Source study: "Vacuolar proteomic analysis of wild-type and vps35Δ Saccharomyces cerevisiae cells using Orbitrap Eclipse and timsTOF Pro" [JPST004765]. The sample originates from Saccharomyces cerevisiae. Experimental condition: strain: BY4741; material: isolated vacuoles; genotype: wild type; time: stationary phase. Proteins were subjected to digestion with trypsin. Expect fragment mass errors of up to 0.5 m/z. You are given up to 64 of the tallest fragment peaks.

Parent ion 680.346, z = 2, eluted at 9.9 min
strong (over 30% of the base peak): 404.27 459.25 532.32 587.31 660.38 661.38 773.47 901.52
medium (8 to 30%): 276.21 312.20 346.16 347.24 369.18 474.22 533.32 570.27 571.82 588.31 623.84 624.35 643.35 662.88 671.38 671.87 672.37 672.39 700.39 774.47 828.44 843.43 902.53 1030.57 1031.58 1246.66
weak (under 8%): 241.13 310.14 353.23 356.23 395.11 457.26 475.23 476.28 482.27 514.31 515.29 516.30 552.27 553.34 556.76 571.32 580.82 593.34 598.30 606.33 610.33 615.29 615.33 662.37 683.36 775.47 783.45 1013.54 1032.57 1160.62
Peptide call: ISEEQLQQGATR
Assignment confidence: confident
Elemental formula: C55H94N18O22
Calculated mass: 1358.6790 Da
Matched intensity: 65%
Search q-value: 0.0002
Source protein: ATP-dependent bile acid permease (YBT1, P32386)
Protein's organism: Saccharomyces cerevisiae
Peptide ends: one end was not made by the enzyme
Interpreted peaks: y2 at 276.21, b3-H2O at 312.20, y3 at 347.24, y4 at 404.27, b4 at 459.25, y5-H2O at 514.31, y5 at 532.32, y5 iso1 at 533.32, b5-NH3 at 570.27, b5 at 587.31, b5 iso1 at 588.31, y11^2 at 623.84, y6-NH3 at 643.35, y6 at 660.38, y6 iso1 at 661.38, prec-H2O^2 at 671.38, b6-NH3 at 683.36, b6 at 700.39, y7 at 773.47, y7 iso1 at 774.47, b7 at 828.44, y8 at 901.52, y9 at 1030.57, y11 at 1246.66